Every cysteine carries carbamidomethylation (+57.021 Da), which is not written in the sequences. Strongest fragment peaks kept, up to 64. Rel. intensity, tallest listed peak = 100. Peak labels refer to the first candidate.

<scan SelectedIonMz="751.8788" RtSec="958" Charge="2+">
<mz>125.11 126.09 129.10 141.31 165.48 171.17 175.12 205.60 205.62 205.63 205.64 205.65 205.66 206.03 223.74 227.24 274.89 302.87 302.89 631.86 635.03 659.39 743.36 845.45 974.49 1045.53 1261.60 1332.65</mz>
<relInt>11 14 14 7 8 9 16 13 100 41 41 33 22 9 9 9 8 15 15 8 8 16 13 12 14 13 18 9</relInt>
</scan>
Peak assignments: y1 +R at 175.12 | y6 at 659.39 | y8 +AD at 845.45 | y9 +E at 974.49 | y10 +A at 1045.53 | y12 +TD at 1261.60 | y13 +A at 1332.65 | prec-NH3++ at 743.36
Likeliest peptide: [Acetyl]-KATDAEADVASLNR
Assignment confidence: 0.70
Also possible: K[Acetyl]ATDAEADVASLNR (confidence 0.30)
Neutral mass: 1501.743 Da

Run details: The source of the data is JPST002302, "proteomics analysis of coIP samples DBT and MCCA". The sample under study is from Mus musculus. Recorded for this sample: treatment: IgG control pull-down. Peptides were generated by digestion with trypsin. Instrument: Q Exactive; fragmentation: HCD.